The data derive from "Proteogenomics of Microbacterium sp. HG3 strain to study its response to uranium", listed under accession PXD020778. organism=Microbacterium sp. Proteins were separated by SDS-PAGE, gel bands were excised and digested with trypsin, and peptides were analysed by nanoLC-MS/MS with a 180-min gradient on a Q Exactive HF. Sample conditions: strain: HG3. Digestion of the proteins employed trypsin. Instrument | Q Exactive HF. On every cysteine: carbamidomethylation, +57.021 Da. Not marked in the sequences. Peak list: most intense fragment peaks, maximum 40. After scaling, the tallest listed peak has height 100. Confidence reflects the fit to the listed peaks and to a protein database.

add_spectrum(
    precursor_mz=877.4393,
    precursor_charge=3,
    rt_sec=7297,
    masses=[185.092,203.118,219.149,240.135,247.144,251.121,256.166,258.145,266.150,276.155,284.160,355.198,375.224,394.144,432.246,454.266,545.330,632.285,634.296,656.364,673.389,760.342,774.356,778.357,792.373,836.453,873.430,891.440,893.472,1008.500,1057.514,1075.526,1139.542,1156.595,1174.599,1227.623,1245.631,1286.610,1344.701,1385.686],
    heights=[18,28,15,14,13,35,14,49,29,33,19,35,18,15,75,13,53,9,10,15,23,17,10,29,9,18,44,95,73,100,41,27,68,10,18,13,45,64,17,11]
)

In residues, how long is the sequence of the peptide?
Its length is 25 residues.

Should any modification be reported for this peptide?
No, there is none to report.

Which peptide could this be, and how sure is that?
VGTFGGMQIPSVAVFMDGYQLGVEK, 99%

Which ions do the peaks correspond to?
y2 (276.155), y3 (375.224), y4 (432.246), y5 (545.330), y6 (673.389), y7 (836.453), y8 (893.472), y9 (1008.500), y10 (1139.542), y11 (1286.610), y12 (1385.686), b3 (258.145), b8 (778.357), b9 (891.440), b11 (1075.526), b12 (1174.599), b13 (1245.631), b14 (1344.701), y6-NH3 (656.364), b3-H2O (240.135), b7-H2O (632.285), b8-H2O (760.342), b9-H2O (873.430), b11-H2O (1057.514), b13-H2O (1227.623), int PS (185.092), int VF-CO (219.149), int VF (247.144), int PSV-H2O (266.150), int PSV (284.160), int PSVA (355.198), int FMD (394.144), int PSVAV (454.266)

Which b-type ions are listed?
b3, b8, b9, b11, b12, b13 and b14.

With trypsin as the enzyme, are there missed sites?
No site was missed.